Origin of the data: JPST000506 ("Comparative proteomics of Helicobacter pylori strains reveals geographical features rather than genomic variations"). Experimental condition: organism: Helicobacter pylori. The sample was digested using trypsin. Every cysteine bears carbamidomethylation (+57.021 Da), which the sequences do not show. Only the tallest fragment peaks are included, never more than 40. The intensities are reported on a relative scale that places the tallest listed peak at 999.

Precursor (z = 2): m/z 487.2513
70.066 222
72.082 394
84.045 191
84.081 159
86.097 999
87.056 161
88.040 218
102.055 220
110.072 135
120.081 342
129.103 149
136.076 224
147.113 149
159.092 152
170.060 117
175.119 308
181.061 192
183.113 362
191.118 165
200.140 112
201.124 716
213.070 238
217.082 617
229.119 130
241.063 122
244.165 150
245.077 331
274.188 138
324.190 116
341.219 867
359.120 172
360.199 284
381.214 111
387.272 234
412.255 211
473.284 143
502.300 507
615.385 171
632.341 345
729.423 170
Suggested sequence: DENIDIVR (prob. 0.99)
Modified residues: none
Share of listed intensity explained: 45%
Backbone bonds with an ion: 6 of 7
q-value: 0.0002
Taxon: Helicobacter pylori
Annotated peaks: V immonium at 72.08; E-H2O immonium at 84.05; L/I immonium at 86.10; N immonium at 87.06; a1 at 88.04; E immonium at 102.06; y1 at 175.12; a2 at 217.08; b2 at 245.08; y2 at 274.19; b3 at 359.12; y3 at 387.27; y4 at 502.30; y5 at 615.39; y6 at 729.42